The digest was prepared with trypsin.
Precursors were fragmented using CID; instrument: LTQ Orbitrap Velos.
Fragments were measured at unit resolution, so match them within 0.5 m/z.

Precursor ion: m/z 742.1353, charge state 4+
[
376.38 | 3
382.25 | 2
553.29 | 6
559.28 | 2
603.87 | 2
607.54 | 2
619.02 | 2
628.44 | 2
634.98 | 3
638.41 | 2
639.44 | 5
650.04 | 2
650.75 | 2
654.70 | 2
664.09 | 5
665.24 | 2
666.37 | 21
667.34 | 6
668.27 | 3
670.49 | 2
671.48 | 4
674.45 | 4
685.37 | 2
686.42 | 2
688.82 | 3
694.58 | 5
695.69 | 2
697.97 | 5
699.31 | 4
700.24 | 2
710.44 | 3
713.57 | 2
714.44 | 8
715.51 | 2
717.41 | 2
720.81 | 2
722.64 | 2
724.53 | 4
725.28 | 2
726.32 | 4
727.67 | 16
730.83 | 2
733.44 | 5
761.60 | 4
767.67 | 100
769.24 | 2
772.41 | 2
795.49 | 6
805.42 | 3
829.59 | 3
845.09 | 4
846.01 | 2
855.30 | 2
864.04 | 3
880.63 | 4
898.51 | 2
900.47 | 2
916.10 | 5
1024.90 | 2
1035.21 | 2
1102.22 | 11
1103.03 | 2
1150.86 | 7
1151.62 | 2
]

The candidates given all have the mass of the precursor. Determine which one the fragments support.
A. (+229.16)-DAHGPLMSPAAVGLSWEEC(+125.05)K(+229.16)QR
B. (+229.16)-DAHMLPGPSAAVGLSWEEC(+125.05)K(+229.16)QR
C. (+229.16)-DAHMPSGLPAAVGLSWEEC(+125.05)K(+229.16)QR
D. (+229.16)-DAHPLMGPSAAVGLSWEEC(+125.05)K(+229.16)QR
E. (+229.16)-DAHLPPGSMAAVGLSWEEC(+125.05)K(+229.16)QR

Answer: E
The matched b and y ions number 12 for A, 13 for B, 14 for C, 16 for D and 18 for E.

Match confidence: 0.99
Fragment assignments:
b3 553.29
b11++ 639.44
b4 666.37
b4 M+1 667.34
b12++ 688.82
y18+++ 767.67
y12++ 880.63
y13++ 916.10
y17++ 1102.22